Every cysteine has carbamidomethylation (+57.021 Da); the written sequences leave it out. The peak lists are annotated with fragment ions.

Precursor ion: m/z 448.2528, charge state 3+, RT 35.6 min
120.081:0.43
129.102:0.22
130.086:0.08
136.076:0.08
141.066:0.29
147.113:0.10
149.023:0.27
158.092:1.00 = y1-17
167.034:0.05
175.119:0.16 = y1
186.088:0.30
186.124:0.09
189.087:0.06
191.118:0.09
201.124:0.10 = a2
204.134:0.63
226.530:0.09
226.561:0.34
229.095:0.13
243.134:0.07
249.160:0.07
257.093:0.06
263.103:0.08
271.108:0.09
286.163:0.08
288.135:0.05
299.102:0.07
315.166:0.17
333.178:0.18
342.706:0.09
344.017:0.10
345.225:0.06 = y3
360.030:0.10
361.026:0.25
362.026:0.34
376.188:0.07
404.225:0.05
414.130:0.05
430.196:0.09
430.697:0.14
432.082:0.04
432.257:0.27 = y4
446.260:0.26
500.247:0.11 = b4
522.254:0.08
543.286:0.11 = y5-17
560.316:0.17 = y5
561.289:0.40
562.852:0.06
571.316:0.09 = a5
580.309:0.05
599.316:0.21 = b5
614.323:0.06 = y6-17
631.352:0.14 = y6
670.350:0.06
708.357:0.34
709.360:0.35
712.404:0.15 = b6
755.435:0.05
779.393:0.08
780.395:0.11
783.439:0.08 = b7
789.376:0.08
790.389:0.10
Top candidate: IDRDVLAQSGIR (prob. 0.99)
Modifications: none | Monoisotopic mass: 1341.7365 Da | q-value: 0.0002 | Neutral mass: 1341.737 Da | Residues the ladder does not order: I1-D4, G10-I11
Further peaks fit a co-eluting peptide: NAFDLEGK (2+), giving 147.113: y1; 186.088: b2; 204.134: y2; 333.178: y3; 446.260: y4; 561.289: y5; 708.357: y6; 779.393: y7

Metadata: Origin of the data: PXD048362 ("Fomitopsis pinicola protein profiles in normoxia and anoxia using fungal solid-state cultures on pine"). The sample was prepared from Fomitopsis pinicola. The protein sample was treated with trypsin for digestion. Which instrument? Orbitrap Exploris 480.